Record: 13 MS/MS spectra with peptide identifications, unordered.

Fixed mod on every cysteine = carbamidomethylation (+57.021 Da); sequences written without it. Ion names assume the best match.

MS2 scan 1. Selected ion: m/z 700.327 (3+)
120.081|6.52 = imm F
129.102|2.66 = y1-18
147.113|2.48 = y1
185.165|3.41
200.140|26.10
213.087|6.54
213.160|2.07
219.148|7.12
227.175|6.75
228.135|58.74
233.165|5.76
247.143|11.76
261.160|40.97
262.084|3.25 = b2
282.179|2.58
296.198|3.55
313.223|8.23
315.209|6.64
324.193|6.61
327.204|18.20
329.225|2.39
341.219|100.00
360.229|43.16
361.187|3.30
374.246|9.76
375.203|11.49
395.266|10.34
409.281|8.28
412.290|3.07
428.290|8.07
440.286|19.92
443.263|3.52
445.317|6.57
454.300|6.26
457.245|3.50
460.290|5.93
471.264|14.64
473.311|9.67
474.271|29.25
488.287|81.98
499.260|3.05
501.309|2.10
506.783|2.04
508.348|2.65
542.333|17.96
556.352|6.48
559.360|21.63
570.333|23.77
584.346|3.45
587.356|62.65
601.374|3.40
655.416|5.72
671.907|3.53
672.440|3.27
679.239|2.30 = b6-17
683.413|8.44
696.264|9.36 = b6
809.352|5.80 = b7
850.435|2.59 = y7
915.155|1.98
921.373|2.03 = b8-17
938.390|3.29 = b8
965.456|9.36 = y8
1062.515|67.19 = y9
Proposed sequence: NM[Oxidation]FTDAIEVPDMQELTTK 0.90
Matched intensity: 13%; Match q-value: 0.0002; Organism: Trichoplusia ni

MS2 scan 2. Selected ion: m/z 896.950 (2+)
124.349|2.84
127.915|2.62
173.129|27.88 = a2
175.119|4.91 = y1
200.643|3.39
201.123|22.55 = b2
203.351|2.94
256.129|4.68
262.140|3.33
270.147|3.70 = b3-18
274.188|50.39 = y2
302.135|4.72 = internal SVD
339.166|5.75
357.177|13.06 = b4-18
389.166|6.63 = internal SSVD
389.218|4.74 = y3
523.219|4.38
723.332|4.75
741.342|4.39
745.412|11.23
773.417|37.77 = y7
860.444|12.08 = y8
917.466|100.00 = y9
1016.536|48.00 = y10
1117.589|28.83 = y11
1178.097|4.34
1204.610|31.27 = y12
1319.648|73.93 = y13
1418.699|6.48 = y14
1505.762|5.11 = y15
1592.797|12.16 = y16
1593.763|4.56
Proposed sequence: TVSSVDSTVGSPSSIDVR 0.99
Matched intensity: 89%; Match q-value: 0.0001; Organism: Trichoplusia ni

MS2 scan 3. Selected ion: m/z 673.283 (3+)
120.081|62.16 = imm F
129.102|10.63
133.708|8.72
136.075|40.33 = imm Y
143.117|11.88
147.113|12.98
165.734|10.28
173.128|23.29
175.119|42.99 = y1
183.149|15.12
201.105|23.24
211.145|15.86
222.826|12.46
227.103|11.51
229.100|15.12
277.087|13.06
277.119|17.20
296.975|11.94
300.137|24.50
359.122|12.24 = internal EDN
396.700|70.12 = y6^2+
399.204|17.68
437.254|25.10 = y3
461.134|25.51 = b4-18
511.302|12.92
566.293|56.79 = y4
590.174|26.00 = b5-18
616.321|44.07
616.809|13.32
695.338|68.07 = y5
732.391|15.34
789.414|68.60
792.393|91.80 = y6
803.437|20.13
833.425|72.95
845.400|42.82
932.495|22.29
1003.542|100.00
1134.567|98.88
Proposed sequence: ESDM[Oxidation]ELFEDNPEEYVR 0.90
Matched intensity: 40%; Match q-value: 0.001

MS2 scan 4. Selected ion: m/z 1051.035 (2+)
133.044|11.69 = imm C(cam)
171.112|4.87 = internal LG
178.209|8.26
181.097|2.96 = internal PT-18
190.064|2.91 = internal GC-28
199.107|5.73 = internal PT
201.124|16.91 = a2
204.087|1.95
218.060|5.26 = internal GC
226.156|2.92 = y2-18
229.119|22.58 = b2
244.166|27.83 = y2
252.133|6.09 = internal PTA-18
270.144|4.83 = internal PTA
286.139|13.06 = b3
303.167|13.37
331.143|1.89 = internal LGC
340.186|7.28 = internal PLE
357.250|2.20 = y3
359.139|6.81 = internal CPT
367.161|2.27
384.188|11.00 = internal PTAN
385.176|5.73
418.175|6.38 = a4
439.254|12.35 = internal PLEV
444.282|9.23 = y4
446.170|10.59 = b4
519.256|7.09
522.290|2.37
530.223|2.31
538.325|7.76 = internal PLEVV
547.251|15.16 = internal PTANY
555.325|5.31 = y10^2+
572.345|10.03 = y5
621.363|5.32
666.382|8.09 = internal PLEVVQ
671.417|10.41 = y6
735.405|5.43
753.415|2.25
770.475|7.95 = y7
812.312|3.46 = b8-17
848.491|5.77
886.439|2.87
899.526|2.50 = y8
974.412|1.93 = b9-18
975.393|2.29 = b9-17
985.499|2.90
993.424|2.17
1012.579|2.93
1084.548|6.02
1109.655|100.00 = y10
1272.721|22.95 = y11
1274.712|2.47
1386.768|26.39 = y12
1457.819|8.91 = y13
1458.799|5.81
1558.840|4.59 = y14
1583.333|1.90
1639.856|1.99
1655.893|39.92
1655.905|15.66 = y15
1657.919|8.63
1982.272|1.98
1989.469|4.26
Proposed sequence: DLGCPTANYPLEVVQSLPK 0.99
Matched intensity: 75%; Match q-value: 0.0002

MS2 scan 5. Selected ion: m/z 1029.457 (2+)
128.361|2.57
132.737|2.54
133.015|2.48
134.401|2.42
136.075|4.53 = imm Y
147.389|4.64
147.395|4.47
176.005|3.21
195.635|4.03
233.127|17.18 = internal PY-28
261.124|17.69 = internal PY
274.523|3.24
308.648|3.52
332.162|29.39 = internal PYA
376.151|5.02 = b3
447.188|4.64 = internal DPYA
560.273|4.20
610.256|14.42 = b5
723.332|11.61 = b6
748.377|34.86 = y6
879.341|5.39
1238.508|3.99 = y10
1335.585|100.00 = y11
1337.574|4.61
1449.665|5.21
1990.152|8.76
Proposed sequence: YDPYALPSDCQPGHFYK 0.85
Matched intensity: 80%; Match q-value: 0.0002; Organism: Trichoplusia ni

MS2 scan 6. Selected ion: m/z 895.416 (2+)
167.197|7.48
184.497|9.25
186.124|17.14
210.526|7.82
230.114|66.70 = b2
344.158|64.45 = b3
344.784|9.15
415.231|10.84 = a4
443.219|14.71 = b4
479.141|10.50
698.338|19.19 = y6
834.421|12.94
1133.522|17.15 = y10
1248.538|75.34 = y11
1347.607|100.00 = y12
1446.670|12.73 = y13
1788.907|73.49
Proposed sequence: TQNVVDSANYSSTFEK 0.90
Matched intensity: 72%; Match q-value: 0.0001; Organism: Trichoplusia ni

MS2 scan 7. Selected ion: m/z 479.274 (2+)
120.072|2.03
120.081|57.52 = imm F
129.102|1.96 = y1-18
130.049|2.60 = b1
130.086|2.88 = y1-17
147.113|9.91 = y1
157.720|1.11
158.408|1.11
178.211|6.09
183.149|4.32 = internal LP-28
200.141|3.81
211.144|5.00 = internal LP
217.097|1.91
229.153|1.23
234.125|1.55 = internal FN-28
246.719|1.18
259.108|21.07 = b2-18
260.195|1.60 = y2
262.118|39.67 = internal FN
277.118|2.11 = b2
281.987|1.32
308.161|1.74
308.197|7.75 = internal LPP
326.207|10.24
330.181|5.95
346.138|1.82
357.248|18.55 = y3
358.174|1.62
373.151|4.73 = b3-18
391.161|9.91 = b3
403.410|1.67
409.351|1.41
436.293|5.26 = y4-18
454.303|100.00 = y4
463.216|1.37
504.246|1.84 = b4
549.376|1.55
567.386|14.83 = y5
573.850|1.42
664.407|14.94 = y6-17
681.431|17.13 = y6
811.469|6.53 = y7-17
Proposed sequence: [Acetyl]-SFNLPPLK 0.99
Matched intensity: 88%; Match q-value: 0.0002; Organism: Trichoplusia ni

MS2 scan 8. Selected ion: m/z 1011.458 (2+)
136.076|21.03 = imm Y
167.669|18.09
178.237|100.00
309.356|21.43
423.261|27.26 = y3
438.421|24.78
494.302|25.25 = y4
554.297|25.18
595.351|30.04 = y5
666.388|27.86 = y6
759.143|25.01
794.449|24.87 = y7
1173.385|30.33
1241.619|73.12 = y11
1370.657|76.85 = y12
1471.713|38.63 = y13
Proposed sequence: YDSGQTEDNFAQATALYK 0.90
Matched intensity: 58%; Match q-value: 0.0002; Organism: Trichoplusia ni

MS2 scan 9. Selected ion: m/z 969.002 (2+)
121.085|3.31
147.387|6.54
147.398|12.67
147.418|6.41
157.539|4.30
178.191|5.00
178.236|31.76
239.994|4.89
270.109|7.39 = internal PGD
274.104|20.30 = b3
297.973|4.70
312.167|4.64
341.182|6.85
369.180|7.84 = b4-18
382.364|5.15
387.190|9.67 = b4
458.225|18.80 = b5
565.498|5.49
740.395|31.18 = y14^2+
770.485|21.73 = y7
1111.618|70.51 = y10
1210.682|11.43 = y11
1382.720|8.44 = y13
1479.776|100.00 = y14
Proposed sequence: TGDLAPGDVPEDTRAPVVK 0.90
Matched intensity: 75%; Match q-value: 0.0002; Organism: Trichoplusia ni

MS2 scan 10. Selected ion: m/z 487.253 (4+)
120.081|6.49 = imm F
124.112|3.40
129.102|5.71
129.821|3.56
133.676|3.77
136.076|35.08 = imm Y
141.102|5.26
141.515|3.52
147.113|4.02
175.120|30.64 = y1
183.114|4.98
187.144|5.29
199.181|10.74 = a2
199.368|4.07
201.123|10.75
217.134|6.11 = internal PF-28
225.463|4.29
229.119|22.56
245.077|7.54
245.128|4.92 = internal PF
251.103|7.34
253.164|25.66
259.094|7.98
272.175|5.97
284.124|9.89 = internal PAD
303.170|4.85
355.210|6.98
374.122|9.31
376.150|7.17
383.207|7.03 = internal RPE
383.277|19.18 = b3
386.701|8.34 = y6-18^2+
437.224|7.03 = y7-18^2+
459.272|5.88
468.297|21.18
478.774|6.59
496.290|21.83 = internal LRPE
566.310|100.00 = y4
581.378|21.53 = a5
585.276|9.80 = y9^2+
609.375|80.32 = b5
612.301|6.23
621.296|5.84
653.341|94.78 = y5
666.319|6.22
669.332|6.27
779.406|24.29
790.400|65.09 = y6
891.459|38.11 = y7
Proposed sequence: LLRPEPADYTHSPFFR 0.99
Matched intensity: 70%; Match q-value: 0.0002; Organism: Trichoplusia ni

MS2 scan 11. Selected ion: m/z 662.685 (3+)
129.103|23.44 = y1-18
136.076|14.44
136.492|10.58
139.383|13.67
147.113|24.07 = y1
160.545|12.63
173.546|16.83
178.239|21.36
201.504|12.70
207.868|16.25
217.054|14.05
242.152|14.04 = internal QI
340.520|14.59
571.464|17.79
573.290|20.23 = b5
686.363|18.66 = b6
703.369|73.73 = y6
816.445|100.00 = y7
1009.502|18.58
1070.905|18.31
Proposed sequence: VKDETLLDQQIQEEVAK 0.90
Matched intensity: 58%; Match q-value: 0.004; Organism: Trichoplusia ni

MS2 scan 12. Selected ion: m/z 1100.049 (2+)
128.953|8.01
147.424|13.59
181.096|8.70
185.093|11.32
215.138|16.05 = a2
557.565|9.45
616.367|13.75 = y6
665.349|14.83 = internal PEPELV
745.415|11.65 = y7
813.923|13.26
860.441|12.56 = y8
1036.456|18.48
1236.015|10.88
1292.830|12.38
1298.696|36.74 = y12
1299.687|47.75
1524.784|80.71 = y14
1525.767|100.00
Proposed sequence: LEETTTPEPELVDEGIAVEK 0.90
Matched intensity: 42%; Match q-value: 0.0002; Organism: Trichoplusia ni

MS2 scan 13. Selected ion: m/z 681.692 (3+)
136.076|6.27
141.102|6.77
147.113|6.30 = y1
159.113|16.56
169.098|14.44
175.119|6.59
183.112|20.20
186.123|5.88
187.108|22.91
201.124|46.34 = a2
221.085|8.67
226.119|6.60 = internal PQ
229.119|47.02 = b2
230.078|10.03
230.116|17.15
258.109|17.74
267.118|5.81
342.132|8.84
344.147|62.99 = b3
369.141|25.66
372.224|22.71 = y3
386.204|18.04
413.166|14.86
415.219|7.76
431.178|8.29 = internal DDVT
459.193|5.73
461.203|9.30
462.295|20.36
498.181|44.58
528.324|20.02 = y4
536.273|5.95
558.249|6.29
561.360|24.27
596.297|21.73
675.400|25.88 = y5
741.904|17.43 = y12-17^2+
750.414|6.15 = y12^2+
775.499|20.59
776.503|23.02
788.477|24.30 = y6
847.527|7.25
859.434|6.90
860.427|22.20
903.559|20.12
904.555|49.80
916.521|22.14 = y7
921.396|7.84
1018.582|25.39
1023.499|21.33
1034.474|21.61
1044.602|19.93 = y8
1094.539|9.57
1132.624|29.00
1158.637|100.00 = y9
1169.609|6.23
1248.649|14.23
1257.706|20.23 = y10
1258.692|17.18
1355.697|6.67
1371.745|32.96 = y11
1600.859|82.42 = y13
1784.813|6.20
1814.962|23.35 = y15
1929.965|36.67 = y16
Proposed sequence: LDDVTQNVNQQLFRPQK 0.99
Matched intensity: 48%; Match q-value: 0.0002; Organism: Trichoplusia ni

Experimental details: Species in the dataset: Spodoptera frugiperda and Trichoplusia ni. The peptides result from digestion with trypsin. The software merged each recognised isotope cluster into one peak at charge 1.